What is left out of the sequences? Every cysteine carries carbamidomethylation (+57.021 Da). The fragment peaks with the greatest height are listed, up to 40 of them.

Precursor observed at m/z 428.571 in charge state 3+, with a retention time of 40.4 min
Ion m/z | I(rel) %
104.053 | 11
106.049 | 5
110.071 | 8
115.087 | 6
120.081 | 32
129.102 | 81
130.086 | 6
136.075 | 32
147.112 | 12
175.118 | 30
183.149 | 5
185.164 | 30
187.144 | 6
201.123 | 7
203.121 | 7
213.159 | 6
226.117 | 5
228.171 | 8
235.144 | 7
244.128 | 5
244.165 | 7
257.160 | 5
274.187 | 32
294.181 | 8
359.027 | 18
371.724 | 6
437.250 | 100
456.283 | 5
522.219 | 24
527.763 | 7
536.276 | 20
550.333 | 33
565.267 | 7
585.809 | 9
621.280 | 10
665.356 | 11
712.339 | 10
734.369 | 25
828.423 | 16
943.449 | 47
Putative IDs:
#1 IVKDYDIYVR (confidence 0.99)
Calculated mass: 1282.6921 Da; Explained intensity: 63%; Measured neutral mass: 1282.691 Da
Ions assigned: imm Y at 136.075, y1 at 175.118, a2 at 185.164, b2 at 213.159, int(VK) at 228.171, int(KD) at 244.128, y2-NH3 at 257.160, y2 at 274.187, y3 at 437.250, b4 at 456.283, int(KDYD) at 522.219, y8-NH3++ at 527.763, y8++ at 536.276, y4 at 550.333, y9++ at 585.809, y5 at 665.356, b6 at 734.369, y6 at 828.423, y7 at 943.449

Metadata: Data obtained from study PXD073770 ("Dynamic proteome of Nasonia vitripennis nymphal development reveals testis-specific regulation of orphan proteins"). Origin (species): Nasonia vitripennis. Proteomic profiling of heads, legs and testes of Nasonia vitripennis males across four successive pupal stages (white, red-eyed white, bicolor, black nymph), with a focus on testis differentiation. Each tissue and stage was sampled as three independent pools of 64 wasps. The protease used was trypsin. Measured on Q Exactive HF.